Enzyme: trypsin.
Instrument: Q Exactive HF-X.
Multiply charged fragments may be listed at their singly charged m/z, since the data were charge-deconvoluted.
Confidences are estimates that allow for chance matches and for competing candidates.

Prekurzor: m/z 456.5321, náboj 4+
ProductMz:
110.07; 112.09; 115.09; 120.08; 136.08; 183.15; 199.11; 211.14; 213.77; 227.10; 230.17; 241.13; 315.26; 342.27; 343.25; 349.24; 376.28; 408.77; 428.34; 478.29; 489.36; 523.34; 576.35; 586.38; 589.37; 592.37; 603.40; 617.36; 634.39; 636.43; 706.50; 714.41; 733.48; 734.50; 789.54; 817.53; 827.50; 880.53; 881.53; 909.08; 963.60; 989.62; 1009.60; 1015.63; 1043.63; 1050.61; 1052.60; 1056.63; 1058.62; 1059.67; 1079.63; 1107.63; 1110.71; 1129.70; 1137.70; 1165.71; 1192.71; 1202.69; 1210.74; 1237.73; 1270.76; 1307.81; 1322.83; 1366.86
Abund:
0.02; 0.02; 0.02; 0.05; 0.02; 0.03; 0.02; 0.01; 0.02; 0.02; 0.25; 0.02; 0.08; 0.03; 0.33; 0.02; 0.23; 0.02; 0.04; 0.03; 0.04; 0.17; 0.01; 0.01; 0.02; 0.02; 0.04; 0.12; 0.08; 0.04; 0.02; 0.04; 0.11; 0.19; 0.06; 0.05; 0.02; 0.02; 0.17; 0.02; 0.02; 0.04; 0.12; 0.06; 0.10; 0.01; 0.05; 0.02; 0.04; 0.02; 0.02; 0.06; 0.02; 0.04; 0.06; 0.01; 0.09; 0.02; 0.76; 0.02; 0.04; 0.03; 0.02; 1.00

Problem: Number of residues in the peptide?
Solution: Residues: 9.

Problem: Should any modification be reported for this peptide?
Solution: Yes, list a TMT 6/10/11-plex tag on the N-terminus, a TMT 6/10/11-plex tag on K2, oxidation on M3 and a TMT 6/10/11-plex tag on K9.

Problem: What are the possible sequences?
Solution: (tmt)-FK(tmt)M(ox)PEINIK(tmt) (confident, 99%)

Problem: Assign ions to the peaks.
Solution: 230.17 -> tag ion, 376.28 -> y1, 734.50 -> b2, 881.53 -> b3, 1043.63 -> b5-CH4SO, 1107.63 -> b5, 817.53 -> b3-CH4SO, 120.08 -> F immonium, 489.36 -> y2, 603.40 -> y3, 1270.76 -> b7-CH4SO, 706.50 -> a2, 349.24 -> a1, 1202.69 -> b6-H2O, 1079.63 -> a5, 586.38 -> y3-NH3

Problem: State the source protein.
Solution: Neuroblast differentiation-associated protein AHNAK (AHNAK, Q09666), residues 4837 to 4845.

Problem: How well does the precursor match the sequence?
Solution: Against the calculated m/z of 456.5322, the error is -0.1 ppm.

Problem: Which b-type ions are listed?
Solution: b2, b3 and b5.

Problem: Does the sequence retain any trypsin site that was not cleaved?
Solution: Cleavage was missed after K2, for a total of 1.